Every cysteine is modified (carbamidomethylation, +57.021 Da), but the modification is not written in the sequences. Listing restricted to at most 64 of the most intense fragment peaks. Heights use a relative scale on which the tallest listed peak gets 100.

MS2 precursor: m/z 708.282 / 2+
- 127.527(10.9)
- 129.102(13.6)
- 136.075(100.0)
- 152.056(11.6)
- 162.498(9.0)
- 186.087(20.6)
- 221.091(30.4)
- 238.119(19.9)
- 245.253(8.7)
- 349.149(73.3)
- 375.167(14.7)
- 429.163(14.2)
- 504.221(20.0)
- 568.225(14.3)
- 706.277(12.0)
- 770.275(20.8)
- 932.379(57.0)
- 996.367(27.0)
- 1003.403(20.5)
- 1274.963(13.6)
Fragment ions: y4 568.225 | y6 770.275 | y8 996.367 | b2 221.091 | b3 349.149 | y1-H2O 129.102 | y4-CH4SO 504.221 | y6-CH4SO 706.277 | y8-CH4SO 932.379 | y9-CH4SO 1003.403 | int GQ 186.087 | int PESD 429.163 | immonium Y 136.075
Candidate: YGQAPESDCNM(ox)K
Reliability: fairly high
Mods: oxidation on M11; Elemental formula: C56H86N16O23S2; Share of listed intensity explained: 83%; Bonds covered: 5 of 11; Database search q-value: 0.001; Residues the ladder does not order: Y1-G2, P5-E6, S7-D8, C9-K12

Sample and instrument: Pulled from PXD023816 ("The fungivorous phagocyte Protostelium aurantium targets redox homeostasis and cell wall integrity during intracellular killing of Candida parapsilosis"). Species in the dataset: Lodderomyces parapsilosis and Planoprotostelium fungivorum. Conditions of this sample: material: amoeba trophozoite cytoplasmic granules; medium: 2 mM phosphate buffer with Candida parapsilosis as food; extract: 2% acetic acid extract of membrane pellet, 10 kDa concentrated. Digestion protease: trypsin. What were the spectra measured on? Q Exactive HF.